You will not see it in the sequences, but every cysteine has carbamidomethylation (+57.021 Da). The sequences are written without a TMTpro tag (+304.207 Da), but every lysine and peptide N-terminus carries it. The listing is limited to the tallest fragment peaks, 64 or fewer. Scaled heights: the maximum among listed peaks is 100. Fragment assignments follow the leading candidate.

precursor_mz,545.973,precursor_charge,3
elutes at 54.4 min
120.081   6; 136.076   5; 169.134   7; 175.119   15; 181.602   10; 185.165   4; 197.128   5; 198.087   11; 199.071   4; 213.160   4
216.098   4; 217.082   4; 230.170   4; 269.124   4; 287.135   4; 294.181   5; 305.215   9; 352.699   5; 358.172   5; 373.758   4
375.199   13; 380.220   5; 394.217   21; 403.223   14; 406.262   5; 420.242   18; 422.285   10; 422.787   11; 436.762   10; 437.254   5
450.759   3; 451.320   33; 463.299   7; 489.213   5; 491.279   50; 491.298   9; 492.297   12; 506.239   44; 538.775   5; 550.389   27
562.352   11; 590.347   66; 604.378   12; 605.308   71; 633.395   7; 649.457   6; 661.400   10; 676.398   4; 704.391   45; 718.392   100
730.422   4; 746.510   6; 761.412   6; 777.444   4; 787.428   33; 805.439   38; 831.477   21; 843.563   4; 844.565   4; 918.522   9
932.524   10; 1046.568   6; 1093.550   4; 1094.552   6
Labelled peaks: 175.119 [y1 +R]; 375.199 [y3 +AE]; 506.239 [y4 +M]; 605.308 [y5 +V]; 718.392 [y6 +L]; 831.477 [y7 +L]; 932.524 [y8 +T]; 1046.568 [y9 +N]; 420.242 [b1 +D]; 491.279 [b2 +A]; 590.347 [b3 +V]; 704.391 [b4 +N]; 805.439 [b5 +T]; 918.522 [b6 +L]; 287.135 [y2-NH3]; 358.172 [y3-NH3]; 489.213 [y4-NH3]; 787.428 [b5-H2O]; 562.352 [a3]; 676.398 [a4]; 777.444 [a5]; 185.165 [internal LV-CO]; 198.087 [internal NT-H2O]; 213.160 [internal LV]; 216.098 [internal NT]; 305.215 [cleaved tag]
Rank 1: DAVNTLLVMAER
Probability correct: 99%
Close rivals: none in contention
Chemical formula: C64[13C]7H123N17[15N]2O22S; Theoretical neutral mass: 1634.8986 Da; Matched intensity: 66%; Bond coverage: 10 of 11; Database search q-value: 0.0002; Order not fixed by the main ion series: A10-E11

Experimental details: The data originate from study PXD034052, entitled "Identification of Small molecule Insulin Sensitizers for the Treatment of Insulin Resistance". The sample derives from Mus musculus. Reduction, alkylation, SP3 cleanup, trypsin/Lys-C digestion, TMTpro-16plex labelling, pooling, basic pH reverse-phase fractionation (24 fractions, 12 analysed), stage-tip desalting, LC-MS/MS on Orbitrap Eclipse. Recorded for this sample: multiplex: pooled TMTpro-16plex channels of mixed experimental conditions. For digestion, trypsin was used. The spectra come from Orbitrap Eclipse, and fragmentation was by HCD.